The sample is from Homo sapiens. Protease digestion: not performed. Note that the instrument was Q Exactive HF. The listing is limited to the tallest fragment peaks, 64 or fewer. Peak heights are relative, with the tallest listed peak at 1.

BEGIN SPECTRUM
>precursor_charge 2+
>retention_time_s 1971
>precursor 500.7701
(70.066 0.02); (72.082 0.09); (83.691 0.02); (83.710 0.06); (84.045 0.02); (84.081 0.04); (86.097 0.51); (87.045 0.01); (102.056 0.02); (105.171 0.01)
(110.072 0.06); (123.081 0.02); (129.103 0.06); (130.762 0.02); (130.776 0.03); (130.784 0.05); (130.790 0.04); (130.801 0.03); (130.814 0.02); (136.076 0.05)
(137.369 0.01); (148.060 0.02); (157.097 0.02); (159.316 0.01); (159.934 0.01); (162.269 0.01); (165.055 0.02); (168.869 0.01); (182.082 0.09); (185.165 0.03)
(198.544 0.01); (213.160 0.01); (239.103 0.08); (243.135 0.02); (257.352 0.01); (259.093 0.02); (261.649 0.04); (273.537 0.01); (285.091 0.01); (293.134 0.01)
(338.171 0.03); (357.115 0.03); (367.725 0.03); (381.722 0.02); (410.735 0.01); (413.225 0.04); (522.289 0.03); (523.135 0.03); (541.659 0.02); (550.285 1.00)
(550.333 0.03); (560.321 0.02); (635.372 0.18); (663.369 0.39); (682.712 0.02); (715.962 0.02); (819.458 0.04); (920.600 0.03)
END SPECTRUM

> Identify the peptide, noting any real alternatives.
RQGAHIVGY
Assignment confidence: 99%

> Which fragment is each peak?
immonium V 72.082, immonium Q-NH3 84.045, immonium L/I 86.097, immonium H 110.072, int. VG-CO 129.103, immonium Y 136.076, int. VG 157.097, y_1 182.082, int. IV-CO 185.165, int. IV 213.160, y_2 239.103, y_3 338.171, b_7++ 381.722, b_4 413.225, a_5 522.289, b_5 550.285, a_6 635.372, b_6 663.369, b_8 819.458